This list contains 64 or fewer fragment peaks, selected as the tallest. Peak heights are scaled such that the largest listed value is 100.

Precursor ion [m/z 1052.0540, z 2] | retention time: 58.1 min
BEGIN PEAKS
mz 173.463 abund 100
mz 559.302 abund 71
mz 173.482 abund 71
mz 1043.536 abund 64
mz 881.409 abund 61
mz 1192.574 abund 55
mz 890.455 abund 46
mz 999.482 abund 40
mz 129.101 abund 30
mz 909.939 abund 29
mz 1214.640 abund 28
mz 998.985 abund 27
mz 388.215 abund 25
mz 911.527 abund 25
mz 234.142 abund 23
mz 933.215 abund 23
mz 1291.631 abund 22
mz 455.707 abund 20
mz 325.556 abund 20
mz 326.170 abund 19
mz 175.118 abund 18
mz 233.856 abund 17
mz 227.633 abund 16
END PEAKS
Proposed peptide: KPLSSVEAVSQSPFSPVESK, fairly high, 90%
PTMs: none
Monoisotopic mass: 2102.0895 Da
Mass error: +1.9 ppm
Backbone bonds with an ion: 5 of 19
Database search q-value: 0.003
Species: Labeo rohita
Measured neutral mass: 2102.093 Da
Order not fixed by the main ion series: K1-A8, S10-S12, P13-S15, P16-E18, S19-K20
Peak identities:
129.101	y1-H2O
234.142	y2
326.170	internal PVE
559.302	y5
890.455	y8
1043.536	precursor-NH3 2+
1192.574	y11
1291.631	y12

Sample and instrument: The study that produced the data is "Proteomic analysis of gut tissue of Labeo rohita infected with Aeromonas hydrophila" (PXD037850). Biological source: Labeo rohita. Sample details: material: intestine tissue; treatment: vehicle (PBS injection); time: 48 hours post infection. Digest: trypsin. Data were collected with HCD fragmentation on Orbitrap Fusion.